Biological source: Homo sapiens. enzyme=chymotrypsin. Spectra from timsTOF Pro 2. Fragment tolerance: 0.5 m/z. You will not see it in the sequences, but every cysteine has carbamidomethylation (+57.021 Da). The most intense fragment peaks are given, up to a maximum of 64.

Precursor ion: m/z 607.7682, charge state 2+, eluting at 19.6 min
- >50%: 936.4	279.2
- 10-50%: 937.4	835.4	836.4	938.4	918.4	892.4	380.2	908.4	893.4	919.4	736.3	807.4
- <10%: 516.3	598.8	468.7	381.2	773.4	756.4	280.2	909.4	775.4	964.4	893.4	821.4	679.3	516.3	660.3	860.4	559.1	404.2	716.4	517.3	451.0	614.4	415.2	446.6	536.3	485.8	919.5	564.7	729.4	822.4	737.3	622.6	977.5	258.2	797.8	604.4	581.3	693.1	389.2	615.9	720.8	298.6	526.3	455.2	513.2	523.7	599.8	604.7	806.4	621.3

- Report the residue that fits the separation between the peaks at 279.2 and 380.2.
  Between the peaks lies a gap of 101.0, matching threonine (T), for which the residue mass is 101.0.

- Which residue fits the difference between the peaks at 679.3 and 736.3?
  The difference is 57.0, which corresponds to glycine (G), residue mass 57.0.

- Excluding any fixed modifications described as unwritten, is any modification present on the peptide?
  No modification to report.

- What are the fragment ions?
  [(279.2, "y2"), (380.2, "y3"), (936.4, "y8"), (679.3, "b5"), (736.3, "b6"), (835.4, "b7"), (807.4, "a7"), (908.4, "a8"), (918.4, "b8-H2O or y8-H2O"), (598.8, "precursor-H2O^2+"), (737.3, "b6 isotope"), (836.4, "b7 isotope"), (937.4, "y8 isotope")]

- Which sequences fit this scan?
  DYREDGVTPY
Assignment confidence: high
Other candidates: none

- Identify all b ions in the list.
  b5, b6 and b7.

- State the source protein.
  Translationally-controlled tumor protein (TPT1, P13693), residues 150 to 159.